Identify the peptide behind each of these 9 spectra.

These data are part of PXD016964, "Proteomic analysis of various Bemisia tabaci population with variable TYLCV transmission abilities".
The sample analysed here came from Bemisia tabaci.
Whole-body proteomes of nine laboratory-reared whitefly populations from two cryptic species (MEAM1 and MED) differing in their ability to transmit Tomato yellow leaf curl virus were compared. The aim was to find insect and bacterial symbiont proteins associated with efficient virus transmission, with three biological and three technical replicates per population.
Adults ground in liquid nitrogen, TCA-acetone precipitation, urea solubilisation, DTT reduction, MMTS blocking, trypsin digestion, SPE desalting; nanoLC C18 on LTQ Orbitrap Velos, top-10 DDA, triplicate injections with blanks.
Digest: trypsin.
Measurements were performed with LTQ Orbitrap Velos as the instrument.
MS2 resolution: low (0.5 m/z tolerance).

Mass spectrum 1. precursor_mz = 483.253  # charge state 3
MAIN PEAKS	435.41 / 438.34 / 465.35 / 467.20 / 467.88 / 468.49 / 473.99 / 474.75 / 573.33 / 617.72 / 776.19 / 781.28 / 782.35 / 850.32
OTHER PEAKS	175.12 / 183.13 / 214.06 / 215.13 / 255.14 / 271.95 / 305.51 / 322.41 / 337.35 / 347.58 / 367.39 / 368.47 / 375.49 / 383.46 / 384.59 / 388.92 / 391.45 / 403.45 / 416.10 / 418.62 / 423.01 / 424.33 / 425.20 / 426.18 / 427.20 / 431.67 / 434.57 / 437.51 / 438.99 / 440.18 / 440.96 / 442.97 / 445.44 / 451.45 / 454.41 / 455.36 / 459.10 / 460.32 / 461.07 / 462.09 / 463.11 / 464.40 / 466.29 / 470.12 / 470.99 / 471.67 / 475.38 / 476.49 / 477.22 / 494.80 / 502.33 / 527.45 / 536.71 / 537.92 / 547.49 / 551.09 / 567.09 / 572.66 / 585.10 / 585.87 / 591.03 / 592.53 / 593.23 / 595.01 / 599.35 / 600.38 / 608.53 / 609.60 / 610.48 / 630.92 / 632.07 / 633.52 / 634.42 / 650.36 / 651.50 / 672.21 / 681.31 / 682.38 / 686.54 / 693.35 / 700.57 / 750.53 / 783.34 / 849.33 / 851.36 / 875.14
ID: NVFGENDVLIAEK (probable, 90%)
Ions assigned: {"573.33": "y5", "617.72": "y11++", "776.19": "b7", "438.34": "b8++", "460.32": "y4", "451.45": "y8++", "214.06": "b2"}

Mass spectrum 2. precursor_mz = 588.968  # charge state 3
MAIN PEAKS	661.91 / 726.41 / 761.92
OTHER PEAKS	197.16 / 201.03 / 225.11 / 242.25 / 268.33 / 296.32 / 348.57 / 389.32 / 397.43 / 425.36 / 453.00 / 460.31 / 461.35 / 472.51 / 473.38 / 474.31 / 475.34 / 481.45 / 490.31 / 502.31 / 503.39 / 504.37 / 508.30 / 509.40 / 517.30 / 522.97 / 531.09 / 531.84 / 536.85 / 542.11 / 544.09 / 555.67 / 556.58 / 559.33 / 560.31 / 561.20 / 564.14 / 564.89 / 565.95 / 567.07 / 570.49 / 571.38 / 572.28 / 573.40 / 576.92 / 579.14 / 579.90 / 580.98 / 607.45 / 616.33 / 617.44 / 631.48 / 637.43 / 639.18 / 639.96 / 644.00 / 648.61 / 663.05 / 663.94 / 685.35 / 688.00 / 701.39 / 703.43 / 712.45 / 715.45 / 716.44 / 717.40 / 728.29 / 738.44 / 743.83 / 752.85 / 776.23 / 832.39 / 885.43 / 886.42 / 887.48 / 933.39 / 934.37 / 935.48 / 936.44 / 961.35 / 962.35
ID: ELAEFLTEEIDAEKK (confident, 99%)
Ions assigned: {"661.91": "y11++", "726.41": "y12++", "761.92": "y13++", "508.30": "y13+++", "531.84": "y9++ or b9++", "425.36": "b4-H2O", "933.39": "b8", "481.45": "y8++", "225.11": "b2-H2O", "832.39": "y7"}

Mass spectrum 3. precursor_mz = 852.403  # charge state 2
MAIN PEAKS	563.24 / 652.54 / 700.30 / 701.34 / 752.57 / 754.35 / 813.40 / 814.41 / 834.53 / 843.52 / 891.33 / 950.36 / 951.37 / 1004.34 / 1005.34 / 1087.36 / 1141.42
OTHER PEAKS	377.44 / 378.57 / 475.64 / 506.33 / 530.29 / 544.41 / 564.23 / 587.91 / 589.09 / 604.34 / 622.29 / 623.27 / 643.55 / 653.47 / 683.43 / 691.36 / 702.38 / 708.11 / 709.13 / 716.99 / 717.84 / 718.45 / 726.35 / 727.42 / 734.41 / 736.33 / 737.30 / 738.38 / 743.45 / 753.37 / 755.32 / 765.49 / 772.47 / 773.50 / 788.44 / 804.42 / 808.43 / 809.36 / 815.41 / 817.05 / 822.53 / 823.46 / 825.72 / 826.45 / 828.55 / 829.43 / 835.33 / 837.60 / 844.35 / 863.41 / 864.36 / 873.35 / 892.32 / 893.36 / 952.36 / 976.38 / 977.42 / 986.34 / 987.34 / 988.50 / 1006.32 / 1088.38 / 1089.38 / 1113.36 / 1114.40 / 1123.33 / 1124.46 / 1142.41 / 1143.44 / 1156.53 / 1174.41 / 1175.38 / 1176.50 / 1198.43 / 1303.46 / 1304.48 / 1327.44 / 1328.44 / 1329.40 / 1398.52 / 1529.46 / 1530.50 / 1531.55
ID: SLAEESHHIHGEAMR (confident, 99%)
Ions assigned: {"700.30": "y6", "950.36": "y8", "813.40": "y7", "843.52": "precursor-H2O++", "1004.34": "b9", "563.24": "y5", "951.37": "y8 13C", "701.34": "y6 13C", "752.57": "y13++", "891.33": "b8", "1141.42": "b10", "814.41": "y7 13C", "1005.34": "b9 13C", "1087.36": "y9", "754.35": "b7", "652.54": "y11++", "1174.41": "y10", "587.91": "y10++", "1142.41": "b10 13C", "736.33": "b7-H2O", "892.32": "b8 13C", "1175.38": "y10 13C", "1327.44": "b12", "716.99": "y12++", "1088.38": "y9 13C", "1328.44": "b12 13C", "564.23": "y5 13C", "544.41": "y9++", "863.41": "a8", "1529.46": "b14", "1303.46": "y11", "737.30": "b7-H2O 13C", "506.33": "y4", "755.32": "b7 13C", "873.35": "b8-H2O", "1304.48": "y11 13C", "1530.50": "b14 13C", "986.34": "b9-H2O", "1198.43": "b11", "987.34": "b9-H2O 13C", "1398.52": "b13", "1156.53": "y10-H2O", "530.29": "b5"}

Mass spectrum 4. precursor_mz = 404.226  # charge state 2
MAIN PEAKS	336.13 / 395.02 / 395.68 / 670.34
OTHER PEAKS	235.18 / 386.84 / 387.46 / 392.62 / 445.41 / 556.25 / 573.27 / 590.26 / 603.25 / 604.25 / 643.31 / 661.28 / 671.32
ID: HPQVQAK (confident, 99%)
Ions assigned: {"395.02": "precursor-H2O++", "336.13": "y6++", "670.34": "y6", "671.32": "y6 13C", "235.18": "b2", "661.28": "b6", "643.31": "b6-H2O", "590.26": "b5"}

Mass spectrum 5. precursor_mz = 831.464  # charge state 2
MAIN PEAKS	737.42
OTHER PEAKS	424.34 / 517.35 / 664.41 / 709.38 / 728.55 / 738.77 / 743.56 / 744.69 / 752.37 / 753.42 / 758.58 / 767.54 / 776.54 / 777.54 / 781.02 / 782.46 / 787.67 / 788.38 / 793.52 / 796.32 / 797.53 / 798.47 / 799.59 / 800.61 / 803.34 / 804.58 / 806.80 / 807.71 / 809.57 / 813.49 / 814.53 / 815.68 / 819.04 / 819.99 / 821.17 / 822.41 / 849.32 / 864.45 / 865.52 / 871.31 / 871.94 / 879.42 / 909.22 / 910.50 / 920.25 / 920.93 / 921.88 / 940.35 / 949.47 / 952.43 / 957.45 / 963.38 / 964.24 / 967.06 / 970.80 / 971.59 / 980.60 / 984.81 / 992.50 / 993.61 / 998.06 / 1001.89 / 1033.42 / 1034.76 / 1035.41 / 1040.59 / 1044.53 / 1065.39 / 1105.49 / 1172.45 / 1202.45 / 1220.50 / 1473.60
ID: STPGVDLQSLFGSLLK (probable, 90%)
Ions assigned: {"737.42": "y14++", "822.41": "precursor-H2O++", "1220.50": "y11", "864.45": "y8", "992.50": "y9", "728.55": "y14-H2O++", "1105.49": "y10", "664.41": "y6", "517.35": "y5", "865.52": "y8 13C", "993.61": "y9 13C"}

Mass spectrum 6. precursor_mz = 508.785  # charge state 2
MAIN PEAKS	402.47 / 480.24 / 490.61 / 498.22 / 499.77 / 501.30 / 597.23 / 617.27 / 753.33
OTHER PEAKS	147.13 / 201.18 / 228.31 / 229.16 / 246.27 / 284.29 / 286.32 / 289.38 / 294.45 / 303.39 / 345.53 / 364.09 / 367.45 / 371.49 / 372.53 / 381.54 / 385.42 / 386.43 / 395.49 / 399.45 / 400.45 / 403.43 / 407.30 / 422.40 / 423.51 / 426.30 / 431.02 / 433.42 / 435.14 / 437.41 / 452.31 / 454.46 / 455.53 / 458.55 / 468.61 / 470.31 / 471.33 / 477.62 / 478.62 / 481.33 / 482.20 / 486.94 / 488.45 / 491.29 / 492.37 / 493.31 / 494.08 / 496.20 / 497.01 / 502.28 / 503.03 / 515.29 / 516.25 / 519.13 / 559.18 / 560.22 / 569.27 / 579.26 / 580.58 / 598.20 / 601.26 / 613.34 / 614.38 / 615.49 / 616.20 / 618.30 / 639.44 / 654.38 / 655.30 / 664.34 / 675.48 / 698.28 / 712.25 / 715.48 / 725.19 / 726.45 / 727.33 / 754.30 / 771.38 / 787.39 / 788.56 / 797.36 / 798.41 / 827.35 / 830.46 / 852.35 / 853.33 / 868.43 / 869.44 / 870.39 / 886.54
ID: EGDTIVGVVK (confident, 99%)
Ions assigned: {"501.30": "y5", "499.77": "precursor-H2O++", "402.47": "y4", "498.22": "b5-H2O", "753.33": "b8-H2O", "614.38": "y6", "246.27": "y2", "385.42": "y4-NH3 or b4-H2O", "502.28": "y5 13C", "715.48": "y7", "754.30": "b8-H2O 13C", "654.38": "b7-H2O", "345.53": "y3", "284.29": "b3-H2O", "147.13": "y1", "771.38": "b8", "655.30": "b7-H2O 13C"}

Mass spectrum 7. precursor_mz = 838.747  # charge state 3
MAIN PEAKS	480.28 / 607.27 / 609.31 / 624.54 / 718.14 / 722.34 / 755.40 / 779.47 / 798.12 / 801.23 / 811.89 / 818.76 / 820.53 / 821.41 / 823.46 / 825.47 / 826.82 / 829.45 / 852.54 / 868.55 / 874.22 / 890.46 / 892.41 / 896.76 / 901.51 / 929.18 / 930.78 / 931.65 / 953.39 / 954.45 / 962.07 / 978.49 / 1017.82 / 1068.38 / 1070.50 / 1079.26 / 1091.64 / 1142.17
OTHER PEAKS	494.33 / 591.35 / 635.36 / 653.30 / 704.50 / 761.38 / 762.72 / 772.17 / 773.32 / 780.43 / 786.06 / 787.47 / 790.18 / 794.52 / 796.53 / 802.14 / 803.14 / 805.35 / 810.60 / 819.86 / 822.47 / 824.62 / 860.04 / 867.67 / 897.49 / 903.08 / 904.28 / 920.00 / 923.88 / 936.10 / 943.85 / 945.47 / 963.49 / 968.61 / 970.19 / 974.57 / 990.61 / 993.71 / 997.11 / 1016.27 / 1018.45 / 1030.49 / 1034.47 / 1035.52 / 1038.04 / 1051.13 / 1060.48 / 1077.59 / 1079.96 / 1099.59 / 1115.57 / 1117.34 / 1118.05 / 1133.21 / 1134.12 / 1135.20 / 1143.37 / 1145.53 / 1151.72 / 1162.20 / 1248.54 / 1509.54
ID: LPPDALPGDLAGQDC(mmts)ILGLEFTGR (confident, 99%)
Ions assigned: {"1142.17": "b22++", "779.47": "y7", "607.27": "b6", "896.76": "b18++", "811.89": "b16++", "954.45": "y18++", "480.28": "y4", "953.39": "b19++", "722.34": "y6", "1091.64": "b21++", "892.41": "y8", "868.55": "b17++ or y16-H2O++", "609.31": "y5", "755.40": "b15++", "761.38": "b8", "1060.48": "b11", "1509.54": "b15", "780.43": "y7 13C"}

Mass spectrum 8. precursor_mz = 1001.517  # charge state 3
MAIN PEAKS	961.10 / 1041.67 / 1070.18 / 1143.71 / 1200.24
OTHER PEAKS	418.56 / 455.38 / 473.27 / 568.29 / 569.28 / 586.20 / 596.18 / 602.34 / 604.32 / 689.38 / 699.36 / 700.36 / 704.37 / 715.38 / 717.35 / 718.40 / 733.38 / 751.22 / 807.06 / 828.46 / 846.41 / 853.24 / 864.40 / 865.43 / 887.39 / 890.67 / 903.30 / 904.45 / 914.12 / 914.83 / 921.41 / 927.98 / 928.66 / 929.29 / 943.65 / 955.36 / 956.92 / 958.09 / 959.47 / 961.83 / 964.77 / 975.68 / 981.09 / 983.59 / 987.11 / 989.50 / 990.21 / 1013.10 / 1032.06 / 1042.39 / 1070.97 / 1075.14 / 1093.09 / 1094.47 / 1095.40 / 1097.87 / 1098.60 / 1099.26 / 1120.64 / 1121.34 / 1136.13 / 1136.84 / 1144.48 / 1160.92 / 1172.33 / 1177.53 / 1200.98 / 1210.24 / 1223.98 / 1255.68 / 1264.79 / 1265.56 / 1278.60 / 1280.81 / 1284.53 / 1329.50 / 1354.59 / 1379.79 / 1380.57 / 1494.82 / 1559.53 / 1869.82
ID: IMTEEIFGPVLTIYVYEDKDLDSALK (probable, 90%)
Ions assigned: {"1143.71": "y20++", "1070.18": "y19++", "1041.67": "y18++", "1200.24": "y21++", "1264.79": "y22++", "1379.79": "y24++", "1329.50": "y23++", "864.40": "b7", "846.41": "b7-H2O", "604.32": "b5", "717.35": "b6", "699.36": "b6-H2O", "921.41": "b8", "718.40": "b6 13C", "865.43": "b7 13C", "700.36": "b6-H2O 13C"}

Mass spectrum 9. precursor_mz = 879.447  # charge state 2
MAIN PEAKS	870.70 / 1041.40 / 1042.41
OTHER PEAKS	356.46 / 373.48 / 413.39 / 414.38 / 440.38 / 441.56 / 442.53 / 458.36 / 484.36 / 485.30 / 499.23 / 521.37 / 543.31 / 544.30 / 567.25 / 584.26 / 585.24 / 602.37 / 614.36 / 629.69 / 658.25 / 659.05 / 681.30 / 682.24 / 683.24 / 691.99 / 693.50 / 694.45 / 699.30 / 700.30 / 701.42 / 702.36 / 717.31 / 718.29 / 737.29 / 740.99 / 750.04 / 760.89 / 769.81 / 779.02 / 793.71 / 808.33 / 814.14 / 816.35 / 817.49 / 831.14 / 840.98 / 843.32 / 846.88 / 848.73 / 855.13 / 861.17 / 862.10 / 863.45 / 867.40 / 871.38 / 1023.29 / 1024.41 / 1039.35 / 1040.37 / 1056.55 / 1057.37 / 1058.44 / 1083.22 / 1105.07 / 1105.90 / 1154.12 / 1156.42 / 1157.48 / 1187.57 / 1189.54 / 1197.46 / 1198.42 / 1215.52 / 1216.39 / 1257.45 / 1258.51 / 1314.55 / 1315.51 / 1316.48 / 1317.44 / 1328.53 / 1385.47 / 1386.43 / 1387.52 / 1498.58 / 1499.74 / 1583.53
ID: QMLGATDPKDSAPGTIR (confident, 99%)
Ions assigned: {"1041.40": "y10", "870.70": "precursor-H2O++", "1042.41": "y10 13C", "699.30": "b7-H2O", "871.38": "precursor-NH3++", "701.42": "y7", "717.31": "b7", "521.37": "y10++", "543.31": "y5", "750.04": "y15++", "484.36": "b5-NH3", "693.50": "y14++", "816.35": "y8", "1040.37": "b10-NH3", "1257.45": "y12", "1156.42": "y11", "814.14": "b8", "702.36": "y7 13C", "1215.52": "b12", "1057.37": "b10", "585.24": "b6-NH3", "718.29": "b7 13C", "614.36": "y6", "1157.48": "y11 13C", "544.30": "y5 13C", "817.49": "y8 13C", "1198.42": "b12-NH3", "602.37": "b6", "1058.44": "b10 13C", "1258.51": "y12 13C", "1216.39": "b12 13C", "485.30": "b5-NH3 13C"}